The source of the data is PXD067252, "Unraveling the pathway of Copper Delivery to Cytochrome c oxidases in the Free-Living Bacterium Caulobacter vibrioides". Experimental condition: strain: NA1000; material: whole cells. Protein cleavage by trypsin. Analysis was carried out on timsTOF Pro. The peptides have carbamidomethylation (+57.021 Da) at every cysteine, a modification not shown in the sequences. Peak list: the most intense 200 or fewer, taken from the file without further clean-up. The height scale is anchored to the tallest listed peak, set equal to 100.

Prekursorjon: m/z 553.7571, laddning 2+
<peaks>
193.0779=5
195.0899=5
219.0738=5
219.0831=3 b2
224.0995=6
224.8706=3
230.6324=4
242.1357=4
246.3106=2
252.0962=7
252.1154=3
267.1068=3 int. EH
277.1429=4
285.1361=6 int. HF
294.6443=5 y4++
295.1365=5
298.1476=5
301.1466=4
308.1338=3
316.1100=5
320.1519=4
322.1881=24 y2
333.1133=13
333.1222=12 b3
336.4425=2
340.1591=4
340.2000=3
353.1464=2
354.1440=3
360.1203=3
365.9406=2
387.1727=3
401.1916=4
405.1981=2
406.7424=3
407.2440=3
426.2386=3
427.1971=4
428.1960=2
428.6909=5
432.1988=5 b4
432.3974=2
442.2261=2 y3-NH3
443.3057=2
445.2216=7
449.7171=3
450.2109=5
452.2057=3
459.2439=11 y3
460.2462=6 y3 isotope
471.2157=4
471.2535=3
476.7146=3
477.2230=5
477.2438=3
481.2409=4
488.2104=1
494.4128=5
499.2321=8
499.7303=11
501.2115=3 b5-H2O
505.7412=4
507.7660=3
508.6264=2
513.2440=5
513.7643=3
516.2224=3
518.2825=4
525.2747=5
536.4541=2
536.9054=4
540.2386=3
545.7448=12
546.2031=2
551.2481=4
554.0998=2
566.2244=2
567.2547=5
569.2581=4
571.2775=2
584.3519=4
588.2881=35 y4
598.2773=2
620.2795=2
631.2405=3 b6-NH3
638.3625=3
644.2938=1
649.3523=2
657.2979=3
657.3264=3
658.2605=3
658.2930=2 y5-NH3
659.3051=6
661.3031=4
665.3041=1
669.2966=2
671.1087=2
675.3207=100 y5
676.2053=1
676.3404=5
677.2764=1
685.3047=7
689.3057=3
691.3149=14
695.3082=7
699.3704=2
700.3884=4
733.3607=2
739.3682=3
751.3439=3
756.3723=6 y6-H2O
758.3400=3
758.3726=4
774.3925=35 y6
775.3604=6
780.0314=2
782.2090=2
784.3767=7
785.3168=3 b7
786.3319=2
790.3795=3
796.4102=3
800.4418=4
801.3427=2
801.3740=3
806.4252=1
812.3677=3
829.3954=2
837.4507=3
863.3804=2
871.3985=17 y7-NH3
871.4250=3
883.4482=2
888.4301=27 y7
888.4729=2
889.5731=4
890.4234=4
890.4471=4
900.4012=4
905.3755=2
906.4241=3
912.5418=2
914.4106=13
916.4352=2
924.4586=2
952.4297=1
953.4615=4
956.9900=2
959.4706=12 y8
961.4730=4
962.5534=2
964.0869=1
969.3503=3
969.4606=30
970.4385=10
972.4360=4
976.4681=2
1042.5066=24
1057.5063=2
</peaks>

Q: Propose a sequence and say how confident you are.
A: M[+15.9949]ANVSEHFR
Conf.: high, 99%

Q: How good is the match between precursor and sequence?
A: Since the calculated m/z is 553.7560, the error works out to +2.0 ppm.